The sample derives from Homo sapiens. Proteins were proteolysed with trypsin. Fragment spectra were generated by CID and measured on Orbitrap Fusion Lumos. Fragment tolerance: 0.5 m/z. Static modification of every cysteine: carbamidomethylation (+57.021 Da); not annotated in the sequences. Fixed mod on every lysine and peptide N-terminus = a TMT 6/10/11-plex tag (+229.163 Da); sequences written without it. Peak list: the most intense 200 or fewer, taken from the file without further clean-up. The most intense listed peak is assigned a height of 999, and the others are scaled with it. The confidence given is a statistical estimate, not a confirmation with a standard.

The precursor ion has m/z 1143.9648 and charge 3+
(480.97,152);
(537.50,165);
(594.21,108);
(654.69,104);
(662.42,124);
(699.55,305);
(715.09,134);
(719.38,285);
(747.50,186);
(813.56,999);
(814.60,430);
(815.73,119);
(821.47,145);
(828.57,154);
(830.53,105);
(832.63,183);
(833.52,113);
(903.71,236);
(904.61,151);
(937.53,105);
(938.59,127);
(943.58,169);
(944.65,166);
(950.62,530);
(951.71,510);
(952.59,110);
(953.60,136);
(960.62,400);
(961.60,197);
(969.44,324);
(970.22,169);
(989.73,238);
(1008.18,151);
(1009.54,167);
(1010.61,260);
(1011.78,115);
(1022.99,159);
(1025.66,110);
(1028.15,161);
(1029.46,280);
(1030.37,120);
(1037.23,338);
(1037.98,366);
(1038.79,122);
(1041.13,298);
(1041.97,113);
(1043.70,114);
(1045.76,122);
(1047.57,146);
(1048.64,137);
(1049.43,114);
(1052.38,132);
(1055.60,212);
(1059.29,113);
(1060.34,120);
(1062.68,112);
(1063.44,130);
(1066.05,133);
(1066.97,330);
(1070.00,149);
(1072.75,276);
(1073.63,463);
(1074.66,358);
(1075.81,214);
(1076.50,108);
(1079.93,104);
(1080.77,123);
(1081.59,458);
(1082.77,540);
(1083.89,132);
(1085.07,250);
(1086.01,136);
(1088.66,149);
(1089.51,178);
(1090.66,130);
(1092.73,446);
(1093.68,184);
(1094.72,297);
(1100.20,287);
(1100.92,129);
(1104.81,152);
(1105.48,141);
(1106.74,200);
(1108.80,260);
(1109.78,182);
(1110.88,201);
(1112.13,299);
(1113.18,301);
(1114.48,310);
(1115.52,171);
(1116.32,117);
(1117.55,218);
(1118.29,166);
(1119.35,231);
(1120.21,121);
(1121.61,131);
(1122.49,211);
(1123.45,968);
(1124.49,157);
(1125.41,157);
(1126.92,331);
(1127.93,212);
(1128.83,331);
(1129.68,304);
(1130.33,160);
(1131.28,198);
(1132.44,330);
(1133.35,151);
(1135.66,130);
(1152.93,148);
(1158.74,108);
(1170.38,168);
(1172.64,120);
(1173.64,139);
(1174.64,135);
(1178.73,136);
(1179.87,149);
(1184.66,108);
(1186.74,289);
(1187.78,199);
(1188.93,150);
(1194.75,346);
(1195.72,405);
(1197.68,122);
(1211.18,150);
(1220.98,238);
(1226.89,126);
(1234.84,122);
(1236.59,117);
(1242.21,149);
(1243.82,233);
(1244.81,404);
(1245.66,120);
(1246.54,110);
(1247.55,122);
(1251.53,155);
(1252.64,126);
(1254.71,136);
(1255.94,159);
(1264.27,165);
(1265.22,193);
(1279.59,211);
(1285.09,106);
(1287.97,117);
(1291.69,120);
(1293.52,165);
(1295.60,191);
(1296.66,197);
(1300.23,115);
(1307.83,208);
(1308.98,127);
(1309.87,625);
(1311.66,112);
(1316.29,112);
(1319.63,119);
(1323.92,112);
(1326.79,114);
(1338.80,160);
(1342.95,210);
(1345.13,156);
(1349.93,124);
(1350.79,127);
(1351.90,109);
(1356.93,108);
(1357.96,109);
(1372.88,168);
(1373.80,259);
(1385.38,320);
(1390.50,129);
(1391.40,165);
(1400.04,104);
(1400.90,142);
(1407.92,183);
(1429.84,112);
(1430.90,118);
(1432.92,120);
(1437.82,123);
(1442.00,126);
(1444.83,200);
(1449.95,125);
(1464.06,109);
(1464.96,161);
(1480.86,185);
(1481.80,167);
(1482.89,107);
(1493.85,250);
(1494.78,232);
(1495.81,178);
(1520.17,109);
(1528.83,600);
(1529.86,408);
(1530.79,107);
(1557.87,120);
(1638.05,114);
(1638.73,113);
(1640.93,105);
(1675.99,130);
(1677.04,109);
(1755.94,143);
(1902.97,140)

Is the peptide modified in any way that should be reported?
No.

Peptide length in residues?
A total of 30 residues.

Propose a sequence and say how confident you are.
* AFTLGLAGLLGEGVFNFGELLMHPVLESLR (confidence 99%)

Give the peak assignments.
813.56: y7, 950.62: y8, 1073.63: b9, 1081.59: y9, 814.60: y7 M+1, 960.62: b8, 1074.66: b9 M+1, 1194.75: y10, 969.44: b17(2+), 1186.74: b10, 719.38: b5, 1493.85: y13, 1243.82: b11, 1494.78: y13 M+1, 1307.83: y11, 1187.78: b10 M+1, 961.60: b8 M+1, 832.63: b6, 1372.88: b12, 1264.27: y23(2+), 1675.99: b15, 1308.98: y11 M+1, 662.42: b4, 1430.90: b13 M+1, 833.52: b6 M+1, 1429.84: b13, 1677.04: b15 M+1, 1357.96: b24(2+), 1464.06: b26(2+), 1640.93: y14

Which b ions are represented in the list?
b4, b5, b6, b8, b9, b10, b11, b12, b13, b15, b17, b24 and b26.

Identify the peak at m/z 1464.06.
That's b26(2+) at m/z 1464.06, in other words the first 26 residues (AFTLGLAGLLGEGVFNFGELLMHPVL), charge 2+.

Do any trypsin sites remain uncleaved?
None were missed.

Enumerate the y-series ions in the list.
y7, y8, y9, y10, y11, y13, y14 and y23.